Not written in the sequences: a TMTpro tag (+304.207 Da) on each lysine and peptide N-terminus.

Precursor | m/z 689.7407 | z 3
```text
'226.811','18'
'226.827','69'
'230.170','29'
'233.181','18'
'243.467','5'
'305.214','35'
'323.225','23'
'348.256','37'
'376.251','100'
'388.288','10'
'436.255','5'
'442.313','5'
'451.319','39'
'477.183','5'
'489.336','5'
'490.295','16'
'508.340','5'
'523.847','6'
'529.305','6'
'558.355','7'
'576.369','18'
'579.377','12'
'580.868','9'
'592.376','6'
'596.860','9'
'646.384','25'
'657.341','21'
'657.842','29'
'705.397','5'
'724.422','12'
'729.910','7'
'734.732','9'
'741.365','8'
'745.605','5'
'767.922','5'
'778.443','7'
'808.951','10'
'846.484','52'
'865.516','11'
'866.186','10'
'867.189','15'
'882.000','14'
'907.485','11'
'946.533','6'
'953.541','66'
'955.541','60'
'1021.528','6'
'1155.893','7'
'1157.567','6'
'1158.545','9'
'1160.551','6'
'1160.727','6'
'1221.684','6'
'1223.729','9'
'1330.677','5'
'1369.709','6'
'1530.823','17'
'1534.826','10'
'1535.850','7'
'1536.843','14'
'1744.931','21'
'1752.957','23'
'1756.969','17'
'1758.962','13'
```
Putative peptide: APFSAENYKK (confidence 99%)
Modifications: only the fixed ones
Calculated mass: 2066.1982 Da
Error: +1.0 ppm
Explained intensity: 32%
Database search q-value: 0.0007
Species: Bdellovibrio bacteriovorus
Peaks accounted for: whole tag 305.21; a1 348.26; b1 376.25; y2 2+ 442.31; y1 451.32; y3 2+ 523.85; y4 2+ 580.87; a3 592.38; y7 2+ 724.42; b5 778.44; b9 2+ 808.95; y9 2+ 846.48; b6 907.49; b7 1021.53; y4 1160.73

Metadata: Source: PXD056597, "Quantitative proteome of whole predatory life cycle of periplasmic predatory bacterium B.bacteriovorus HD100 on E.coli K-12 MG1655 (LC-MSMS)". The specimen is from Bdellovibrio bacteriovorus HD100. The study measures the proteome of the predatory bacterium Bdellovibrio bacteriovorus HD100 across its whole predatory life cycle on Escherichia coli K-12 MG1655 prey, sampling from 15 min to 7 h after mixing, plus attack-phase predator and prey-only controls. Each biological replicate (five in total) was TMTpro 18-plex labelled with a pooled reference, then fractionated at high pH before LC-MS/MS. Sample details: strain: HD100 and K-12 MG1655; material: cell pellet; genotype: wild type; medium: Ca/HEPES buffer. Protein digestion was performed with trypsin. What were the spectra measured on? Orbitrap Fusion Lumos.